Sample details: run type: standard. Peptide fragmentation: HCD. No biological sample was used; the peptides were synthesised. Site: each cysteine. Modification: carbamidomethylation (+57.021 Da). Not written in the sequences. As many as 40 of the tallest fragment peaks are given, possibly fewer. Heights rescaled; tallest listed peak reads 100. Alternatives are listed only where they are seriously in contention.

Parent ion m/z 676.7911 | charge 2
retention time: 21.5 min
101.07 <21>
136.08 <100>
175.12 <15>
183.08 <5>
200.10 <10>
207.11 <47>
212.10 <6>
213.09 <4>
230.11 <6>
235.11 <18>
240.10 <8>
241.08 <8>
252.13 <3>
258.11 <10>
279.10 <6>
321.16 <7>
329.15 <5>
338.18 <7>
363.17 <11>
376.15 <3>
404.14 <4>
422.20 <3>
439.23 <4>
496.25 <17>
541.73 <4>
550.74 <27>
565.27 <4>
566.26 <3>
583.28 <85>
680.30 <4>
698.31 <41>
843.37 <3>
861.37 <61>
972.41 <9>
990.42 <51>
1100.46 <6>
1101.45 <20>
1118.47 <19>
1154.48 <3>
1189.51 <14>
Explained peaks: y1 (175.12) | y2 (338.18) | y3 (439.23) | y4 (496.25) | y5 (583.28) | y6 (698.31) | y7 (861.37) | y8 (990.42) | y9 (1118.47) | y10 (1189.51) | b2 (235.11) | b3 (363.17) | y2-NH3 (321.16) | y5-H2O (565.27) | y5-NH3 (566.26) | y6-H2O (680.30) | y7-H2O (843.37) | y8-H2O (972.41) | y9-H2O (1100.46) | y9-NH3 (1101.45) | y9-H2O(2+) (550.74) | a2 (207.11) | internal AQ (200.10) | internal QE-CO (230.11) | internal QE-H2O (240.10) | internal QE (258.11) | internal YD (279.10) | internal AQE (329.15) | Imm-Q (101.07) | Imm-Y (136.08)
Top hit: YAQEYDSGTYR
Probability correct: 0.99
Other candidates: none found
Modifications: none
Error: -0.3 ppm
Bond coverage: 10 of 10
Order not shown by the fragments: none